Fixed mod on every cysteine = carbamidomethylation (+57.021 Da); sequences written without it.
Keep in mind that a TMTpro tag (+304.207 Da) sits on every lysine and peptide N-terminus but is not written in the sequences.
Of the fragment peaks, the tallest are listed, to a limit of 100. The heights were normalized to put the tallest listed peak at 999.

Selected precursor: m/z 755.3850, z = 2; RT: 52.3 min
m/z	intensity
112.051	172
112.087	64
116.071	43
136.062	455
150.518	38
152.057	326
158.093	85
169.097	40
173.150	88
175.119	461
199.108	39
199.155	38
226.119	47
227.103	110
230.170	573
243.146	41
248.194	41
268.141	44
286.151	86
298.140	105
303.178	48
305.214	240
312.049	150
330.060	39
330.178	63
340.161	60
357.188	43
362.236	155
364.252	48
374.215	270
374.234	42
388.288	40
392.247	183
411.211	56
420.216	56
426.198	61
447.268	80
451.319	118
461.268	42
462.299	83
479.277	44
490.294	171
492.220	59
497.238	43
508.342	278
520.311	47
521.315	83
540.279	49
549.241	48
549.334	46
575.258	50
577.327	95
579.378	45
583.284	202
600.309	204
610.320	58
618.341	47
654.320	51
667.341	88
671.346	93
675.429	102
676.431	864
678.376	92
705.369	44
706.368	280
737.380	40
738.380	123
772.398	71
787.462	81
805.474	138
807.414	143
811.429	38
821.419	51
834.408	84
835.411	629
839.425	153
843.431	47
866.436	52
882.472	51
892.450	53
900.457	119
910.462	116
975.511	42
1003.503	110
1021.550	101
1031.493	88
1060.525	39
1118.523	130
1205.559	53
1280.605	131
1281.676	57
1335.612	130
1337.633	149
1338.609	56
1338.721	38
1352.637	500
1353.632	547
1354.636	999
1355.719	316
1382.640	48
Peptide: SSMGATAPEAQR
Probability correct: 0.99
Runners-up: nothing close
Monoisotopic mass: 1508.7578 Da | Backbone bonds with an ion: 10 of 11 | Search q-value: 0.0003 | Protein match: Protrudin (ZFYVE27, Q5T4F4) | Neutral mass: 1508.755 Da | Order not fixed by the main ion series: P8-E9
Assignments: y1 at 175.119, y2 at 303.178, y3 at 374.215, y5 at 600.309, y6 at 671.346, y7 at 772.398, y8 at 843.431, y9 at 900.457, y10 at 1031.493, y11 at 1118.523, b1 at 392.247, b2 at 479.277, b3 at 610.320, b4 at 667.341, b5 at 738.380, b6 at 839.425, b7 at 910.462, y1-NH3 at 158.093, y2-NH3 at 286.151, y3-NH3 at 357.188, y5-NH3 at 583.284, y6-NH3 at 654.320, b2-H2O at 461.268, b6-H2O at 821.419, b7-H2O at 892.450, a1 at 364.252, a6 at 811.429, a7 at 882.472, int. APE at 298.140, int. PEAQ at 426.198, imm R-NH3 at 112.087, cleaved tag at 305.214
Likely co-fragmented peptide: GQSEEPAGK/2 at m/z 755.92, with y1 at 451.319, b2 at 490.294, y2 at 508.342, b3 at 577.327, y3 at 579.378, y4 at 676.431, b4 at 706.368, y5 at 805.474, b5 at 835.411, b7 at 1003.503, y7 at 1021.550, b8 at 1060.525

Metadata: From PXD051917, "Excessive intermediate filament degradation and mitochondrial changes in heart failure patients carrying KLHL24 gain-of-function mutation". The biological source of the sample is Homo sapiens. Protease: trypsin. The spectra come from Orbitrap Exploris 480, and fragmentation was by HCD.